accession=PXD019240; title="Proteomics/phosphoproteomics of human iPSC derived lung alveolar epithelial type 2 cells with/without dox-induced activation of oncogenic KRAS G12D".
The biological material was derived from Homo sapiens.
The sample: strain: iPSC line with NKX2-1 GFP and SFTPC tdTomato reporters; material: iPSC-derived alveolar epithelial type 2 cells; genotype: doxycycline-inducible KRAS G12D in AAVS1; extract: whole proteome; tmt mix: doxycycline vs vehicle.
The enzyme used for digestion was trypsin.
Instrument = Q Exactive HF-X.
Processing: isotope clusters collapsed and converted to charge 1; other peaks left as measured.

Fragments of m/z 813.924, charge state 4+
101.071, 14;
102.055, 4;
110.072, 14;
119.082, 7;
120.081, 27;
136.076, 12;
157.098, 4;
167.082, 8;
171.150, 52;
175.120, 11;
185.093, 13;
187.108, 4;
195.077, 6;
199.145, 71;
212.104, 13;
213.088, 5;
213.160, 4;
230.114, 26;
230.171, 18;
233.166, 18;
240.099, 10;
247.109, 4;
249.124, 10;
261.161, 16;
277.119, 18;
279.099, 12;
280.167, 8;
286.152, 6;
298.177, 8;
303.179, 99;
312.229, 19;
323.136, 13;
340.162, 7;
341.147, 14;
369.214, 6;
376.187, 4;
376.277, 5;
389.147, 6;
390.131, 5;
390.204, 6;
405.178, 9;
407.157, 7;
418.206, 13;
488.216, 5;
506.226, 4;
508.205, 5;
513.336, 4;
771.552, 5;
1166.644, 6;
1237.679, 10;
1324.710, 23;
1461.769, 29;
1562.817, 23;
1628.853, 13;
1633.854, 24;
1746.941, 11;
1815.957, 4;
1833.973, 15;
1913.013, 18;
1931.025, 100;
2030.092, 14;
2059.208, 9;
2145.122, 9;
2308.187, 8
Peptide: VVIFEQTQYDVPSLATHSAYLK(+229.16)DDQR
Probability correct: 0.99
Mods: a TMT 6/10/11-plex tag on K22
Calculated monoisotopic mass: 3251.6665 Da
Intensity explained: 87%
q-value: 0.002
Neutral mass: 3251.667 Da
Order taken from the database: F4-Q8, Y20-D23
Matched peaks: 101.071: immonium Q | 102.055: immonium E | 110.072: immonium H | 120.081: immonium F | 136.076: immonium Y | 157.098: internal PS-28 | 167.082: internal PS-18 | 171.150: a2 | 175.120: y1 | 185.093: internal PS | 199.145: b2 | 212.104: internal QT-18 | 213.160: internal VI | 230.114: internal QT | 230.171: tag ion | 233.166: internal IF-28 | 249.124: internal FE-28 | 261.161: internal IF | 277.119: internal FE | 279.099: internal YD | 280.167: internal PSL-18 | 286.152: y2-17 | 298.177: internal PSL | 303.179: y2 | 312.229: b3 | 369.214: internal PSLA | 390.204: internal IFE | 405.178: internal FEQ | 407.157: internal QYD | 418.206: y3 | 506.226: internal FEQT | 508.205: internal TQYD | 1166.644: y7 | 1237.679: y8 | 1324.710: y9 | 1461.769: y10 | 1562.817: y11 | 1633.854: y12 | 1746.941: y13 | 1815.957: y14-18 | 1833.973: y14 | 1913.013: y15-18 | 1931.025: y15 | 2030.092: y16 | 2145.122: y17 | 2308.187: y18